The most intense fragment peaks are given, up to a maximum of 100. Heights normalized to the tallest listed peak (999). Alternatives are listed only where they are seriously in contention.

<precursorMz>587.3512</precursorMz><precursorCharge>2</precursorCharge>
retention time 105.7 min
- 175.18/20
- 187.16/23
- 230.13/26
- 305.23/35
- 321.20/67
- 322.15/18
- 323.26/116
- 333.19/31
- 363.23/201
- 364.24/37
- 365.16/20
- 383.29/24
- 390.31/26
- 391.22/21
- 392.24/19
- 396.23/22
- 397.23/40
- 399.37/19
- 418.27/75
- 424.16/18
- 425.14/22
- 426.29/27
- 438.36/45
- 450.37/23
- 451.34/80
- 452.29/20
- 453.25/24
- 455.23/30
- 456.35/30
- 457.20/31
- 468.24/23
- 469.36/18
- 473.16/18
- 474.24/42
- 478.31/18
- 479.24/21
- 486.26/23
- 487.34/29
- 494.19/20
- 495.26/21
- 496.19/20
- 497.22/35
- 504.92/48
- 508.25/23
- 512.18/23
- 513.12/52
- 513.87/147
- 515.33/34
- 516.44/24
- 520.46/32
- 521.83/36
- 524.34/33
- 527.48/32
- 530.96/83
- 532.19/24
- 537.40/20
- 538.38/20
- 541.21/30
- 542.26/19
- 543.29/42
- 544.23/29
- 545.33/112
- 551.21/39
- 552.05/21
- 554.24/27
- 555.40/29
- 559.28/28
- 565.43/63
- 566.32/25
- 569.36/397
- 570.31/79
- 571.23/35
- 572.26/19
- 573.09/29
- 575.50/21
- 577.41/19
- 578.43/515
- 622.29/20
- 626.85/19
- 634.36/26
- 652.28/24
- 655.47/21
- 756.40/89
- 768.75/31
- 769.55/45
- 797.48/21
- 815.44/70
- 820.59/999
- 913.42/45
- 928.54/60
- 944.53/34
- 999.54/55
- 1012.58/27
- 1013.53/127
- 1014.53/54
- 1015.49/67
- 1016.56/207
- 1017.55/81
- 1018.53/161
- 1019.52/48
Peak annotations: 390.31 is a1, 418.27 is b1, 537.40 is a2, 565.43 is b2, 566.32 is b2 M+1, 578.43 is precursor-H2O^2+, 634.36 is b3-H2O, 756.40 is y6, 797.48 is b4-H2O, 815.44 is b4, 928.54 is b5, 999.54 is b6
Hits:
* [+304.2071]-IFSYIAR, probability 0.90
Elemental formula: C50[13C]7H89N11[15N]2O13 | Theoretical neutral mass: 1172.6878 Da | Matched intensity: 17% | Bond coverage: 5 of 6 | From protein: Carboxyl-terminal PDZ ligand of neuronal nitric oxide synthase protein (NOS1AP, O75052) | Taxon: Homo sapiens | Measured neutral mass: 1172.688 Da | Order not shown by the fragments: S3-Y4

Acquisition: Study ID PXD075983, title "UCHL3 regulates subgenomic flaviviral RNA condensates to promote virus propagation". The specimen is from Homo sapiens. Biotin-labelled proteins captured on streptavidin magnetic beads, eluted by boiling, digested, TMT labelled, peptides fractionated; LC-MS/MS on Q Exactive Orbitrap. The proteins underwent trypsin digestion. Instrument: Q Exactive HF, CID. Expect fragment mass errors of up to 0.5 m/z.